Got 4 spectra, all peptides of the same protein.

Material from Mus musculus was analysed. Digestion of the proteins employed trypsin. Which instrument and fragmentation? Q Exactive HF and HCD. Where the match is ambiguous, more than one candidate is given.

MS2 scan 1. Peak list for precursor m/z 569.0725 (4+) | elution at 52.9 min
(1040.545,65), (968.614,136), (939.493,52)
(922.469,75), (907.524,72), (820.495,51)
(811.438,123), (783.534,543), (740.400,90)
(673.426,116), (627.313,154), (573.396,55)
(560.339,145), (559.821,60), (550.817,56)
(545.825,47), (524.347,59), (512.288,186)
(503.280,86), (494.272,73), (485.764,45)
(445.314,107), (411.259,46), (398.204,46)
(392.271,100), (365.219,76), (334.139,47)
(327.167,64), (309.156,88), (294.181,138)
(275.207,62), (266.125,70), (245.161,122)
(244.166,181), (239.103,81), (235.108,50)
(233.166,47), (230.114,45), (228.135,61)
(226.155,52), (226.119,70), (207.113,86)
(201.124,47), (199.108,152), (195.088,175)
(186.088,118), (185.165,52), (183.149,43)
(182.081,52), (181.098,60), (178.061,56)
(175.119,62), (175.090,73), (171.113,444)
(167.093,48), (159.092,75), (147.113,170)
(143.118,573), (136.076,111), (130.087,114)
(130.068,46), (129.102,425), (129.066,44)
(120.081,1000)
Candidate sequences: {"GHALKPQVSSIFTSFLDGLKK": "99%"}
Fragment annotation: {"imm(F)": 120.081, "y1-H2O": 129.102, "y1-NH3": 130.087, "y1": 147.113, "a2": 167.093, "b2": 195.088, "b3": 266.125, "y2": 275.207, "y4": 445.314, "b10-H2O++": 494.272, "b10++": 503.280, "b11-H2O++": 550.817, "b11++": 559.821, "y5": 560.339, "y6": 673.426, "y7": 820.495, "y8": 907.524}

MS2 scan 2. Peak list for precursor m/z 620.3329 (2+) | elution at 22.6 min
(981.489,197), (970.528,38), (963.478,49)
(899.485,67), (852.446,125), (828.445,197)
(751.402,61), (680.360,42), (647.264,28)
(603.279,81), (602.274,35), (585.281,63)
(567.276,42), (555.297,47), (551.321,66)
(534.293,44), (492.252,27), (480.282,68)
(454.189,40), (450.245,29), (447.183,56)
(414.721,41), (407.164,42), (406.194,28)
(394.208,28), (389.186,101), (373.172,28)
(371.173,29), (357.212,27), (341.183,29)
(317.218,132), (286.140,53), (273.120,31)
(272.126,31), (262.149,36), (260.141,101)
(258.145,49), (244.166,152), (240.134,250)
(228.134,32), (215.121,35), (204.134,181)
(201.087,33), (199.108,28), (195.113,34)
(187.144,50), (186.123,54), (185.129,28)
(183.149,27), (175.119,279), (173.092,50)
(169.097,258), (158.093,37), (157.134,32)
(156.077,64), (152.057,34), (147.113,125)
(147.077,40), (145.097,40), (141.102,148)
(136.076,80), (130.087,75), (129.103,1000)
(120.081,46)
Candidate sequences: {"ATPAAPESGTIPK": "99%"}
Fragment annotation: {"y1-H2O": 129.103, "y1-NH3": 130.087, "a2": 145.097, "y1": 147.113, "b2": 173.092, "y2": 244.166, "b4": 341.183, "b5-H2O": 394.208, "y9++": 450.245, "y11++": 534.293, "y8": 828.445, "y9": 899.485, "y10": 970.528}

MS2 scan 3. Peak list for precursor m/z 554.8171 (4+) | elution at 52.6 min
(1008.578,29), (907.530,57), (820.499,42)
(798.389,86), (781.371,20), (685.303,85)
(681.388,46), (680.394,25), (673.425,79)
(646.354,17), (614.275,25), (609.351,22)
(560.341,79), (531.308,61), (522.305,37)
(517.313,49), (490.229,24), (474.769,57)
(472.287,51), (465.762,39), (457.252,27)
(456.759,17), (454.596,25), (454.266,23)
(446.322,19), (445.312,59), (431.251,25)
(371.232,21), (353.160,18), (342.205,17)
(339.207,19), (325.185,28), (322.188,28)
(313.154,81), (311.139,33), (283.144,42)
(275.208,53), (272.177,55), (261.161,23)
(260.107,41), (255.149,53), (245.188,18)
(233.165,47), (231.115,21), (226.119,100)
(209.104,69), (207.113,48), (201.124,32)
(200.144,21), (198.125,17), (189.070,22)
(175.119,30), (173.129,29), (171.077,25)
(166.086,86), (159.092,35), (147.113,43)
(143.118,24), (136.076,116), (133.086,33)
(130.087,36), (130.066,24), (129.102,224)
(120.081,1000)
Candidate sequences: {"HALKPQVSSIFTSFLDGLKK": "99%"}
Fragment annotation: {"imm(F)": 120.081, "y1-H2O": 129.102, "y1-NH3": 130.087, "y1": 147.113, "int SI-CO": 173.129, "int PQ-CO": 198.125, "int SI": 201.124, "b2": 209.104, "int PQ": 226.119, "int IF-CO": 233.165, "int IF": 261.161, "y2": 275.208, "b3": 322.188, "int PQV": 325.185, "b8++": 431.251, "y4": 445.312, "y8++": 454.266, "b9-H2O++": 465.762, "b9++": 474.769, "b10-H2O++": 522.305, "b10++": 531.308, "y5": 560.341, "y6": 673.425, "y7": 820.499, "y8": 907.530, "y9": 1008.578}

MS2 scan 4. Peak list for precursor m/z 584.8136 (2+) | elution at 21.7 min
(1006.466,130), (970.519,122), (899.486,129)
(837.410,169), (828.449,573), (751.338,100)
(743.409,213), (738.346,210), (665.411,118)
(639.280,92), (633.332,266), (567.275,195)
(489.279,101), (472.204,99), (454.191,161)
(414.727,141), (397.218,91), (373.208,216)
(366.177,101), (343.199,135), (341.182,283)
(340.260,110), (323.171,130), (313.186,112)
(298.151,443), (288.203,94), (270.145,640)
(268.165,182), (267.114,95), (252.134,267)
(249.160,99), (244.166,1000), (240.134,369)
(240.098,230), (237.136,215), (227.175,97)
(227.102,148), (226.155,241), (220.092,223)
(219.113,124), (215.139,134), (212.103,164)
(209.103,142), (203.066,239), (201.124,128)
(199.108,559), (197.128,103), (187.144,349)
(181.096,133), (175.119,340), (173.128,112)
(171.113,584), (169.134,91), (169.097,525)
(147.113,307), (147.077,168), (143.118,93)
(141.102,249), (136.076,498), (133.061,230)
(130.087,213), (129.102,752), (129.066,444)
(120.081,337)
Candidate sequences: {"TPAAPESGTIPK": "99%"}
Fragment annotation: {"y1-H2O": 129.102, "y1-NH3": 130.087, "y1": 147.113, "a2": 171.113, "b2-H2O": 181.096, "b2": 199.108, "y2-H2O": 226.155, "int PAA": 240.134, "y2": 244.166, "b3-H2O": 252.134, "b3": 270.145, "a4": 313.186, "b4-H2O": 323.171, "b4": 341.182, "y8++": 414.727, "int PESGT": 472.204, "b6": 567.275, "y8": 828.449, "y9": 899.486, "y10": 970.519}

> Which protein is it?
Alkyldihydroxyacetonephosphate synthase, peroxisomal (Agps, Q8C0I1).

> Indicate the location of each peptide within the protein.
ATPAAPESGTIPK (60-72), TPAAPESGTIPK (61-72), GHALKPQVSSIFTSFLDGLKK (416-436), HALKPQVSSIFTSFLDGLKK (417-436).

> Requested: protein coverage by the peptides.
5% (34 of 645 residues).